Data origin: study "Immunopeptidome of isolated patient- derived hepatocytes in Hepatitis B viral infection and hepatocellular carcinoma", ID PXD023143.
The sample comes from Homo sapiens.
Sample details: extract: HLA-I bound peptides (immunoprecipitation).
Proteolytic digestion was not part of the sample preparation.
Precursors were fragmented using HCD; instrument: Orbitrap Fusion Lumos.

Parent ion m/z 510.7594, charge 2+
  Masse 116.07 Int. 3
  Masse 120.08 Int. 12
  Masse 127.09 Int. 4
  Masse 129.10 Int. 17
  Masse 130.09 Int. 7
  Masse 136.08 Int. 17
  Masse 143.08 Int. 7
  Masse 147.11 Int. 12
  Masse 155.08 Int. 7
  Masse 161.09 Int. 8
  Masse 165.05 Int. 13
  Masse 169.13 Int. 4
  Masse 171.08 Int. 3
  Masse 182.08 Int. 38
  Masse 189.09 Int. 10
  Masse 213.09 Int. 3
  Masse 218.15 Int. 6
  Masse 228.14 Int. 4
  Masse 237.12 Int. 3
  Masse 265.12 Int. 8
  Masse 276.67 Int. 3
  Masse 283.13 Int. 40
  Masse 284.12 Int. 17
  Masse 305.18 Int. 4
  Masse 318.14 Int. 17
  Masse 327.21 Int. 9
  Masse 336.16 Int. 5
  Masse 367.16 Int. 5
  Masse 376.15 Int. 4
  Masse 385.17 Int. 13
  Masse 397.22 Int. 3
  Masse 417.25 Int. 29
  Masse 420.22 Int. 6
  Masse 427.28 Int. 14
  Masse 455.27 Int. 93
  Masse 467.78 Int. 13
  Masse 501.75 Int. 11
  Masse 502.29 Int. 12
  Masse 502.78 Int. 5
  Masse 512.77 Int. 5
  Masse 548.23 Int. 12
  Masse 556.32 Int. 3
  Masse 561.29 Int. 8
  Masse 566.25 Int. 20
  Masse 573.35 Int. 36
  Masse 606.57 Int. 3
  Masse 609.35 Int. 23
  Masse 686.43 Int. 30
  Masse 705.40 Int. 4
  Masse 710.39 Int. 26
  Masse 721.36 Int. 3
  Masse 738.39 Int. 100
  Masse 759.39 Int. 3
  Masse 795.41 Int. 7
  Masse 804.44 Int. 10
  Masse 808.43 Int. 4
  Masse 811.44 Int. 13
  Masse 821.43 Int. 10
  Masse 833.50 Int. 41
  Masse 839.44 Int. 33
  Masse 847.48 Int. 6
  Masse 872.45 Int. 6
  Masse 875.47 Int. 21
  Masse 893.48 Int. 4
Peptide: RAVQPGETY
Assignment confidence: 99%
Chemical formula: C44H69N13O15
Calculated monoisotopic mass: 1019.5036 Da
Error: +0.6 ppm
Matched intensity: 57%
Bonds covered: 6 of 8
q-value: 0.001
Taxon: Homo sapiens
Precursor neutral mass: 1019.504 Da
Fragment assignments: int(PG-CO) 127.09 | immonium Y 136.08 | int(PG) 155.08 | y1 182.08 | b4++ 228.14 | y2-H2O 265.12 | b5++ 276.67 | y2 283.13 | int(PGE) 284.12 | b6++ 305.18 | b3 327.21 | int(PGET) 385.17 | b8++ 420.22 | a4 427.28 | b4 455.27 | precursor-H2O++ 501.75 | y5-H2O 548.23 | y5 566.25 | b6 609.35 | a7 710.39 | b7-NH3 721.36 | b7 738.39 | a8 811.44 | b8-H2O 821.43 | b8 839.44